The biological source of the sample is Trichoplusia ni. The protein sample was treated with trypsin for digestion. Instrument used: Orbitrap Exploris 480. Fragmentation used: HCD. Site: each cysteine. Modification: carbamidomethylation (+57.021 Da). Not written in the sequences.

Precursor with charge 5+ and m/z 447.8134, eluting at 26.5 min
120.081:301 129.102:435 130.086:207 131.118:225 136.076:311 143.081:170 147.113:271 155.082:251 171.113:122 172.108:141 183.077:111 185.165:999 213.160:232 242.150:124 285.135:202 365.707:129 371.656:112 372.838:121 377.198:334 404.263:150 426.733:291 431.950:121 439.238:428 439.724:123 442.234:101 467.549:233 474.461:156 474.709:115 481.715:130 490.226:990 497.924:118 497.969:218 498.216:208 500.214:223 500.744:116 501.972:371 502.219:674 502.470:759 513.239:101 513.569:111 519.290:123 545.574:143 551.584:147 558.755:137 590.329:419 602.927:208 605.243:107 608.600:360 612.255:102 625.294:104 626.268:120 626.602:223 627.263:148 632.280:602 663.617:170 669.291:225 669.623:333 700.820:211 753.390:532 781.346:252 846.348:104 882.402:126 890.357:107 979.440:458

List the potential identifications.
VLQAGDNHHFHPTCARCSK (confidence 99%)

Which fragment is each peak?
120.081 imm. F | 129.102 y1-H2O | 130.086 y1-NH3 | 147.113 y1 | 185.165 a2 | 213.160 b2 | 372.838 y9^3 | 467.549 y11^3 | 481.715 y8-NH3^2 | 490.226 y8^2 | 513.239 y12^3 | 558.755 y9^2 | 608.600 y15^3 | 700.820 y11^2 | 781.346 y6 | 882.402 y7 | 979.440 y8